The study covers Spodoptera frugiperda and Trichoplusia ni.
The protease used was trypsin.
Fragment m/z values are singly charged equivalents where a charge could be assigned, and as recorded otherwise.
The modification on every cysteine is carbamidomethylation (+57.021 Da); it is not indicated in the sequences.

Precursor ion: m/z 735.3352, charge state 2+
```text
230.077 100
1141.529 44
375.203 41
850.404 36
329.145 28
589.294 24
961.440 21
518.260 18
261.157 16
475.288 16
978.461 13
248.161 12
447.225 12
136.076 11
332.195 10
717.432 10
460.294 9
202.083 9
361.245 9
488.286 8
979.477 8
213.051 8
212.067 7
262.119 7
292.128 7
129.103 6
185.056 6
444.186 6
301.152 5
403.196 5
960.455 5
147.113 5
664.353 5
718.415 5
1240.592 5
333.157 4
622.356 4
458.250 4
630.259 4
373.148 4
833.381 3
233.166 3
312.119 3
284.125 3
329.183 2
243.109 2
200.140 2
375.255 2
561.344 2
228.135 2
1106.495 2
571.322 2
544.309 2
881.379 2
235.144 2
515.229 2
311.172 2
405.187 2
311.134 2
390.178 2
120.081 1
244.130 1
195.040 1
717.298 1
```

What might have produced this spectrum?
DNVYQNFAADANK (confident)

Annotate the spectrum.
imm. F 120.081; y1-18 129.103; imm. Y 136.076; y1 147.113; a2 202.083; b2-18 212.067; b2-17 213.051; b2 230.077; QN internal 243.109; y2-17 244.130; y2 261.157; NF internal 262.119; YQ internal 292.128; a3 301.152; b3-18 311.134; b3-17 312.119; b3 329.145; y3 332.195; NFA internal 333.157; QNF internal 390.178; y4 447.225; y5 518.260; y6 589.294; y8-17 833.381; y8 850.404; b7 881.379; y9-18 960.455; y9-17 961.440; y9 978.461; y10 1141.529; y11 1240.592